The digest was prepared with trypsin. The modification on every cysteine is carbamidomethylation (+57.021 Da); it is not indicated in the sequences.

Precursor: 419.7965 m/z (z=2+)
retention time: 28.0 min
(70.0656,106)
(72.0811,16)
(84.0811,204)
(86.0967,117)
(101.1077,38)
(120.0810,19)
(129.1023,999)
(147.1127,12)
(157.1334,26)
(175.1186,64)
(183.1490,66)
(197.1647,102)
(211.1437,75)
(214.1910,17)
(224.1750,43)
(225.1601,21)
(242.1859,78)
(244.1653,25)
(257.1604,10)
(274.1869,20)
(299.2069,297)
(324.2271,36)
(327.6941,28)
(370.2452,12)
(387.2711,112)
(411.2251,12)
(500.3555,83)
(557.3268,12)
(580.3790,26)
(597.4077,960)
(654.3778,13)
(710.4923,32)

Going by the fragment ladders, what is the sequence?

Precursor m/z 419.7965, charge 2+, neutral mass 837.578 Da.

y series from the C-terminal end, starting value H2O + H+ (19.018):
y1 175.1186: +156.1008 = R
y2 274.1869: +99.0683 = V
y3 387.2711: +113.0842 = L/I
y4 500.3555: +113.0844 = L/I
y5 597.4077: +97.0522 = P
y6 710.4923: +113.0846 = L/I
Whole peptide (MH+) minus the last y ion: 128.09 = K

The peptide that matches is KIPLIVR, with a calculated mass of 837.580 Da. These steps cannot tell L from I.

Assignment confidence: 99%
Assignments:
- y1 +R, 175.1186
- y2 +V, 274.1869
- y3 +I, 387.2711
- y4 +L, 500.3555
- y5 +P, 597.4077
- y5(2+), 299.2069
- y6 +I, 710.4923
- b2 +KI, 242.1859
- y2-17, 257.1604
- y3-17, 370.2452
- y5-17, 580.3790
- b2-18, 224.1750
- b2-17, 225.1601
- b6-17(2+), 324.2271
- a1, 101.1077
- a2, 214.1910
- internal IP-28, 183.1490
- internal IP, 211.1437
- Imm-P, 70.0656
- Imm-V, 72.0811
- Imm-K-17, 84.0811
- Imm-L/I, 86.0967